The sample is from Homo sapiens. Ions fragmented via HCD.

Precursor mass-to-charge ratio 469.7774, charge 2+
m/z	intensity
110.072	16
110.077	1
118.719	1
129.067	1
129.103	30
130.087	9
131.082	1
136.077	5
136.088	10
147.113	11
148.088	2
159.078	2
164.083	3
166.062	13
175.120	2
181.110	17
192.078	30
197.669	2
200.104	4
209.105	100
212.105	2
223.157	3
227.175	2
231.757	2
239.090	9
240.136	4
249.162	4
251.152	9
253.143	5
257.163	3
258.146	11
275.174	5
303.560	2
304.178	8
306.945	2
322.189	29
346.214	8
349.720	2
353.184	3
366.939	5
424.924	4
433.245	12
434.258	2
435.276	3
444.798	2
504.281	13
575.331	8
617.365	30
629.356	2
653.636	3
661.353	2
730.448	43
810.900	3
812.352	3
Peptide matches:
1) AHLLASAQK - 99%
Mods: none | Chemical formula: C41H71N13O12 | Theoretical neutral mass: 937.5345 Da | Bond coverage: 8 of 8 | Protein: Golgin subfamily A member 2 (GOLGA2, Q08379) | Protein positions: 769-777 | Order not shown by the fragments: none
Annotation:
b2: 209.105
y7: 730.448
y6: 617.365
y1-H2O: 129.103
b3: 322.189
a2: 181.110
imm. H: 110.072
y5: 504.281
y4: 433.245
y2-NH3: 258.146
y1: 147.113
y1-NH3: 130.087
int HL: 251.152
b3-H2O: 304.178
y3: 346.214
b6-H2O: 575.331
y2: 275.174
int AQ: 200.104
y2-H2O: 257.163
b4: 435.276
int HL-CO: 223.157
y8++: 434.258
int LL: 227.175
int AS: 159.078
int AS-CO: 131.082